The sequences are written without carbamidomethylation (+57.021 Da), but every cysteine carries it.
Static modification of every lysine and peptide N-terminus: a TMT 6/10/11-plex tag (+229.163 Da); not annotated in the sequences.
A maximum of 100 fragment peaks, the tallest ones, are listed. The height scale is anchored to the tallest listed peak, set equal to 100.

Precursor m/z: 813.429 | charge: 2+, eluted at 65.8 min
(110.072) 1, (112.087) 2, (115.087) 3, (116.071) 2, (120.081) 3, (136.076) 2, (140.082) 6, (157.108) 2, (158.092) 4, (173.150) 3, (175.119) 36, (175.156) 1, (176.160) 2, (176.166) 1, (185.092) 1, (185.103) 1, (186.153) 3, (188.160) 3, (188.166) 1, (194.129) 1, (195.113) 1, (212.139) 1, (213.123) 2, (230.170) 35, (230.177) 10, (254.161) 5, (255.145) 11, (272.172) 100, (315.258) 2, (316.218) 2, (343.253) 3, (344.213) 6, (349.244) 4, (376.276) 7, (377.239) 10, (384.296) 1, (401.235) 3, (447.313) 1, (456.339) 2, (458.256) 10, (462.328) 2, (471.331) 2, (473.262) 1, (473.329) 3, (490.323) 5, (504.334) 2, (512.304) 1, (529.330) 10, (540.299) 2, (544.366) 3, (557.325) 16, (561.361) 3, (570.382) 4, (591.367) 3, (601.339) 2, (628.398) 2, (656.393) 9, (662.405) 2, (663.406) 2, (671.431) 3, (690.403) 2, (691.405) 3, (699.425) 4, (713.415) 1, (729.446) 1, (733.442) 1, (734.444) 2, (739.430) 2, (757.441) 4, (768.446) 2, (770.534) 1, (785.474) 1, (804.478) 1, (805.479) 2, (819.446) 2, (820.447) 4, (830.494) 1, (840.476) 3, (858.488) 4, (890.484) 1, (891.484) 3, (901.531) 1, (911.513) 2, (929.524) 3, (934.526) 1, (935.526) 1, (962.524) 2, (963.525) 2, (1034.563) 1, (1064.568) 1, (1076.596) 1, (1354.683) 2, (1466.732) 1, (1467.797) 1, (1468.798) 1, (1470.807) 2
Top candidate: NGGVVTTAFYDPR - high, 99%
Molecular formula: C70[13C]4H113N18[15N]O22
Calculated mass: 1624.8412 Da
Intensity explained: 65%
Precursor neutral mass: 1624.843 Da
Ion assignments: 272.172 is y2; 175.119 is y1; 230.170 is tag ion; 557.325 is b4; 255.145 is y2-NH3; 529.330 is a4; 458.256 is b3; 656.393 is b5; 344.213 is b1; 254.161 is y2-H2O; 757.441 is b6; 158.092 is y1-NH3; 858.488 is b7; 929.524 is b8; 120.081 is F immonium; 401.235 is b2; 840.476 is b7-H2O; 316.218 is a1; 628.398 is a5; 112.087 is R-NH3 immonium; 911.513 is b8-H2O; 1354.683 is b11; 136.076 is Y immonium; 739.430 is b6-H2O; 157.108 is y1-H2O; 540.299 is b4-NH3; 729.446 is a6; 830.494 is a7; 1076.596 is b9; 901.531 is a8
Further peaks fit a co-eluting peptide: FIAEEAAASGAK, charge 2, m/z 811.96; its peaks: 376.276 is y1; 447.313 is y2; 490.323 is b2; 504.334 is y3; 561.361 is b3; 591.367 is y4; 662.405 is y5; 690.403 is b4; 733.442 is y6; 804.478 is y7; 819.446 is b5; 890.484 is b6

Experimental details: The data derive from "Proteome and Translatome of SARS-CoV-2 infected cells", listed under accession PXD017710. Biological source: Homo sapiens. Experimental condition: run type: fraction series; material: cells; fraction: 4. Digestion: trypsin. The mass spectrometer used was Q Exactive HF, with HCD as the fragmentation method.